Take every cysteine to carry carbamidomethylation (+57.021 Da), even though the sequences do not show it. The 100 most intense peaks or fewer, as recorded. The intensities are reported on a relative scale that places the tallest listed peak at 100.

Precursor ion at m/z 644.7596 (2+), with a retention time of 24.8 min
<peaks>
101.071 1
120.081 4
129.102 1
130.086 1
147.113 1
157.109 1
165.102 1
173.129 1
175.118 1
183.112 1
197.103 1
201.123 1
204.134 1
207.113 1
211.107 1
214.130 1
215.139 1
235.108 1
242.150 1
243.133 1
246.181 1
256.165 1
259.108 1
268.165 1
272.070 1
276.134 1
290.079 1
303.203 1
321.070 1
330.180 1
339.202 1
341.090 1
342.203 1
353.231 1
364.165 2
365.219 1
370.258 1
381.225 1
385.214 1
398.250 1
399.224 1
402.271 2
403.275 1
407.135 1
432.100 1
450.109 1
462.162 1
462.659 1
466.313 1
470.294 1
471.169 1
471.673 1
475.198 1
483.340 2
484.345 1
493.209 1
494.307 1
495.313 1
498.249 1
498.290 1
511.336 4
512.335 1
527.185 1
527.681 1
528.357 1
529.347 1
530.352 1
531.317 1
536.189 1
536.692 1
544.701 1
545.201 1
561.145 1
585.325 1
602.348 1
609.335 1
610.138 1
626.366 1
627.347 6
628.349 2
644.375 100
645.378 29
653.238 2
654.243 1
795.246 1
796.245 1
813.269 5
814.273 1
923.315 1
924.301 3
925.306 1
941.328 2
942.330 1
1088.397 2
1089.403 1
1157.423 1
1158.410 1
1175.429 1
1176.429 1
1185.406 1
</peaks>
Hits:
1. LSFQCCECGK (confidence 99%)
Elemental formula: C51H81N15O18S3
Calculated monoisotopic mass: 1287.5046 Da
Mass error: +0.0 ppm
Matched intensity: 20%
Cleavages seen: 9 of 9
Residues the ladder does not order: none
What each peak is:
147.113: y1 +K
204.134: y2 +G
364.165: y3 +C
493.209: y4 +E
653.238: y5 +C
813.269: y6 +C
407.135: y6^2
941.328: y7 +Q
471.169: y7^2
1088.397: y8 +F
544.701: y8^2
1175.429: y9 +S
201.123: b2 +LS
129.102: y1-H2O
130.086: y1-NH3
475.198: y4-H2O
796.245: y6-NH3
923.315: y7-H2O
924.301: y7-NH3
462.162: y7-H2O^2
536.189: y8-NH3^2
1157.423: y9-H2O
1158.410: y9-NH3
183.112: b2-H2O
330.180: b3-H2O
173.129: a2
207.113: internal SF-CO
235.108: internal SF
272.070: internal CE-H2O
276.134: internal FQ
290.079: internal CE
321.070: internal CC
432.100: internal CCE-H2O
450.109: internal CCE
610.138: internal CCEC
101.071: immonium Q
120.081: immonium F
471.673: y7^2 M+1
536.692: y8-NH3^2 M+1
545.201: y8^2 M+1
654.243: y5 M+1
814.273: y6 M+1
925.306: y7-NH3 M+1
942.330: y7 M+1
1089.403: y8 M+1
1176.429: y9 M+1

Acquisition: Sample details: run type: standard. The experiment used HCD for fragmentation. Sample: chemically synthesised peptides.